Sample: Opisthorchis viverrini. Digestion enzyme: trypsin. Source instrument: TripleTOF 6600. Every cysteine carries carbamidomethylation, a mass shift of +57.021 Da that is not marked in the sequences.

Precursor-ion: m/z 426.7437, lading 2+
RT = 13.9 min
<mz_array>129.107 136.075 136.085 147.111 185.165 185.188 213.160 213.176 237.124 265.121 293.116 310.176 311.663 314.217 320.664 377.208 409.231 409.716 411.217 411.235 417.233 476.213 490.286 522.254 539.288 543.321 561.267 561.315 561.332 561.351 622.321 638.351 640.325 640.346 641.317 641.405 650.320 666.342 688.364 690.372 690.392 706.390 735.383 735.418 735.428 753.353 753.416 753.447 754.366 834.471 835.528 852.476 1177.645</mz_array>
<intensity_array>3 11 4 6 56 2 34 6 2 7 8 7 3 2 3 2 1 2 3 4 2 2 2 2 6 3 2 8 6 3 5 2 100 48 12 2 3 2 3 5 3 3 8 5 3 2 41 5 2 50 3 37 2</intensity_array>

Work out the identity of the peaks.
136.08 imm(Y), 147.11 y1, 185.17 a2, 213.16 b2, 237.12 internal TY-CO, 265.12 internal TY, 310.18 y2, 311.66 y5-H2O^2+, 314.22 b3, 320.66 y5^2+, 377.21 y6^2+, 411.22 y3, 522.25 y4-NH3, 539.29 y4, 543.32 b5, 622.32 y5-H2O, 640.33 y5, 688.36 b6-H2O, 706.39 b6, 735.42 y6-H2O, 753.42 y6, 852.48 precursor

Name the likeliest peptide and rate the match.
VLTQTYK
Estimated probability: 99%

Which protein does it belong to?
Tetraspanin (T265_08065, A0A075A9N3), residues 128 to 134 (not unique: other genes encoding it, 2).